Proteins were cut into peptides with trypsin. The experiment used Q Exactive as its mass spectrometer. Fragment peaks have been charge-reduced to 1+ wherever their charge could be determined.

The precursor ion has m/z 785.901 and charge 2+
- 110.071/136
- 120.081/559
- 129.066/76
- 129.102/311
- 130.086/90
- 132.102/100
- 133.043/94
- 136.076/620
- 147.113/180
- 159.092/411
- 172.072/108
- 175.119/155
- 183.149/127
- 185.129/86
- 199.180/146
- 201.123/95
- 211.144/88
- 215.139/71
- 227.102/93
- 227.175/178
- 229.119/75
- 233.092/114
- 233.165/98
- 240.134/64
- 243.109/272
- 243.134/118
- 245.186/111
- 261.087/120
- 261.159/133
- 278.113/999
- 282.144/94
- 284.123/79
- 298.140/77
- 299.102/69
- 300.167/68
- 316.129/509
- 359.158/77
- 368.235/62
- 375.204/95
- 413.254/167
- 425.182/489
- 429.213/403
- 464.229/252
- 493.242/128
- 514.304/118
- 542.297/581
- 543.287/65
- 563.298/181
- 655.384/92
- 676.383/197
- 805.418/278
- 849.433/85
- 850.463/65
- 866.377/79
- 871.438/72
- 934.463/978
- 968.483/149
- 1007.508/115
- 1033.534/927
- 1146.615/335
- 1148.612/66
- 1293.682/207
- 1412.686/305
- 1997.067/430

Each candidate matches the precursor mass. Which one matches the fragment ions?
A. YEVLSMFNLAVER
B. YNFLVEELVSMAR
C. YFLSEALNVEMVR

Which one? B, YNFLVEELVSMAR. Matched b and y ions stand at 1 for A, 11 for B and 1 for C.

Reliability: very high
Annotated peaks: imm. F (120.081); imm. Y (136.076); y1 (175.119); int VE-CO (201.123); int EL-CO (215.139); int VE (229.119); int FL-CO (233.165); int EL (243.134); b2-NH3 (261.087); int FL (261.159); b2 (278.113); int NFL (375.204); b3 (425.182); y4 (464.229); y5 (563.298); y6 (676.383); y7 (805.418); y8 (934.463); y9 (1033.534); y10 (1146.615); y11 (1293.682)